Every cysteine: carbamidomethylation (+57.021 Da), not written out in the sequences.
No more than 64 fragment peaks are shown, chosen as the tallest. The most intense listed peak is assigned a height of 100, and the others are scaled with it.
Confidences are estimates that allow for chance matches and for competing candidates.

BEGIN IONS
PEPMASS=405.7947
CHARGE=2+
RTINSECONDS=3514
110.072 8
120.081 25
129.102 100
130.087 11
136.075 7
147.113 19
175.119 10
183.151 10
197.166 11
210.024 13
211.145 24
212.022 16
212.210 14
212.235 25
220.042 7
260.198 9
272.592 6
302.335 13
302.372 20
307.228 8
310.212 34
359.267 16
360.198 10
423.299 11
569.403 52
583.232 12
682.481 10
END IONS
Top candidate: KLPIVIK
Conf.: confident
Modified residues: none | Precursor error: +1.2 ppm | Explained intensity: 52% | Cleavages seen: 5 of 6 | Termini: one end was not made by the enzyme | Residues the ladder does not order: P3-I4
Interpreted peaks:
| m/z | ion |
|---|---|
| 147.113 | y1 |
| 260.198 | y2 |
| 359.267 | y3 |
| 569.403 | y5 |
| 682.481 | y6 |
| 129.102 | y1-H2O |
| 130.087 | y1-NH3 |
| 310.212 | int(PIV) |
| 423.299 | int(LPIV) |

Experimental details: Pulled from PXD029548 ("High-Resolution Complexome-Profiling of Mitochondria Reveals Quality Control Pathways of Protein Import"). Source species: Saccharomyces cerevisiae. Experimental condition: material: isolated mitochondria; extract: digitonin-solubilised protein complexes, blue native gel slice; fraction: gel slice 113. Protein digestion was performed with trypsin. Spectrometer: Orbitrap Exploris 480.